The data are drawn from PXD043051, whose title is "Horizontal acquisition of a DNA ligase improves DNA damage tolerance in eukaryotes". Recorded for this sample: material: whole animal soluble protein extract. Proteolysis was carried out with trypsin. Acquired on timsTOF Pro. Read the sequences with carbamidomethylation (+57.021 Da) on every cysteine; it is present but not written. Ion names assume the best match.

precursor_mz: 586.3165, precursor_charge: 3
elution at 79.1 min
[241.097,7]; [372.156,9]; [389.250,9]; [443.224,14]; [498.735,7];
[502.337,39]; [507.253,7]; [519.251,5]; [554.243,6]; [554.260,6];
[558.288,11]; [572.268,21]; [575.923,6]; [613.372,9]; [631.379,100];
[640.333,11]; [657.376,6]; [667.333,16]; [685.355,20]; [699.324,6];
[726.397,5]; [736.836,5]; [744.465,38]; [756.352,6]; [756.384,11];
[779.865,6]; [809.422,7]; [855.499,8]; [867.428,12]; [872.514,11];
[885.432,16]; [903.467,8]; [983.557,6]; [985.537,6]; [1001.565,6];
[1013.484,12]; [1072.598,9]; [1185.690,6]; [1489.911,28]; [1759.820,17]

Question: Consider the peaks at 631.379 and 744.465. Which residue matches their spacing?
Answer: The residue matching the gap of 113.086 is leucine or isoleucine (L/I), residue mass 113.084.

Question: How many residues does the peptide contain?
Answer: A total of 15 residues.

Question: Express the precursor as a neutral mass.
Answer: 1755.928 Da = 3 × (m/z − 1.00728).

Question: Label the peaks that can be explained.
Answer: 389.250 (y3) | 502.337 (y4) | 631.379 (y5) | 744.465 (y6) | 872.514 (y7) | 1001.565 (y8) | 1072.598 (y9) | 1185.690 (y10) | 657.376 (y11^2) | 572.268 (b5) | 685.355 (b6) | 756.384 (b7) | 885.432 (b8) | 1013.484 (b9) | 613.372 (y5-18) | 855.499 (y7-17) | 983.557 (y8-18) | 554.260 (b5-18) | 667.333 (b6-18) | 867.428 (b8-18)

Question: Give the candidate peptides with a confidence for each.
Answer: SLNEQLAEQIEIITR
Match probability: 0.90